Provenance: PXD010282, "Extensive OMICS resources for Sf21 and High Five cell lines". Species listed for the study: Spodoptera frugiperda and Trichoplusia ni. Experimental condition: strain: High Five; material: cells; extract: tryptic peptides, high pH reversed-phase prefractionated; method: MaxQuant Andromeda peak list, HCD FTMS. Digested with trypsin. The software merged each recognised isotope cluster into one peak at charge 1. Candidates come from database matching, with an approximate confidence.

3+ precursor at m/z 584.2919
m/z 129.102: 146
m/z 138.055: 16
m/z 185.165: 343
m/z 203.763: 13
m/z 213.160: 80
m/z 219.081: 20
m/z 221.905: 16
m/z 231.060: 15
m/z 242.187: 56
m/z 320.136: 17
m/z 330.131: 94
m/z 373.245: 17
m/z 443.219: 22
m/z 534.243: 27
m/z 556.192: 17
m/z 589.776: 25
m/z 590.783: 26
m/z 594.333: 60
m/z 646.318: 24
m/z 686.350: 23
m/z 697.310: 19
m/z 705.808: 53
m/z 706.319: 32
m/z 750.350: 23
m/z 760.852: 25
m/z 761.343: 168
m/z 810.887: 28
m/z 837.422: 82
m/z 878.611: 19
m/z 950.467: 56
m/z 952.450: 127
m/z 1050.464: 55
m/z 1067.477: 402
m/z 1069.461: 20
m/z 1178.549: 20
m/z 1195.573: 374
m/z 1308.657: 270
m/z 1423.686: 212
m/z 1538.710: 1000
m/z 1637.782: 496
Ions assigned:
129.102 → y1-H2O
185.165 → a2
213.160 → b2
231.060 → internal DD
242.187 → internal LK
330.131 → internal VDD
443.219 → b4
534.243 → y8++
589.776 → y9-NH3++
594.333 → y4
646.318 → y10-NH3++
760.852 → y12-H2O++
761.343 → y12-NH3++
810.887 → y13-NH3++
837.422 → y6
952.450 → y7
1067.477 → y8
1178.549 → y9-NH3
1195.573 → y9
1308.657 → y10
1423.686 → y11
1538.710 → y12
1637.782 → y13
Call: IVDDLKDDNEQYRK
Posterior probability: 99%
Share of listed intensity explained: 90%
Bonds covered: 9 of 13
Stretches of unproven order: N9-E10, Q11-K14